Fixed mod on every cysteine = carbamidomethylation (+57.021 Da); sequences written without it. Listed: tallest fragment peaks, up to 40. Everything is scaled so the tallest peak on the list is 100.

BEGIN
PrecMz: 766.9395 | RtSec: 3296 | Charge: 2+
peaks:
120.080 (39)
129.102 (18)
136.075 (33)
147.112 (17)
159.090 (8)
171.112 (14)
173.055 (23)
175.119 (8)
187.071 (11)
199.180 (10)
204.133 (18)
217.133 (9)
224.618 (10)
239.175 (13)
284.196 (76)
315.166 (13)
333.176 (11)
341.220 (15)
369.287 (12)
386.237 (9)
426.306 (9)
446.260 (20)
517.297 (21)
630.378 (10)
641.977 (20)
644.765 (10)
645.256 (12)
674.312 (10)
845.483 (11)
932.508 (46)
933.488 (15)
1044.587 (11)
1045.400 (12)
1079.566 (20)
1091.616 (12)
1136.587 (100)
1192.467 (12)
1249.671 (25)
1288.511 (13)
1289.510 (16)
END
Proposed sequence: LGLLGFSNTLAIEGK
How sure: firm
Formula: C70H117N17O21; Precursor mass error: +2.3 ppm; Matched intensity: 63%; Bonds covered: 12 of 14; Protein match: Peroxisomal multifunctional enzyme type 2 (HSD17B4, A0A8C0RXL9); Protein's organism: Canis lupus; Stretches of unproven order: L1-G2, N8-T9
Fragment assignments: 120.080 immonium F, 129.102 y1-H2O, 147.112 y1, 171.112 b2, 187.071 int. EG, 204.133 y2, 284.196 b3, 315.166 y3-H2O, 333.176 y3, 341.220 int. GLLG, 446.260 y4, 517.297 y5, 630.378 y6, 845.483 y8, 932.508 y9, 1079.566 y10, 1136.587 y11, 1249.671 y12

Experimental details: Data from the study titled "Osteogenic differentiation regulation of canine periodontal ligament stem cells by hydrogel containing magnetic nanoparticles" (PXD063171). Species: Canis lupus lupus. Sample conditions: material: periodontal ligament stem cells. Protease: trypsin. Tandem mass spectra were obtained on Q Exactive.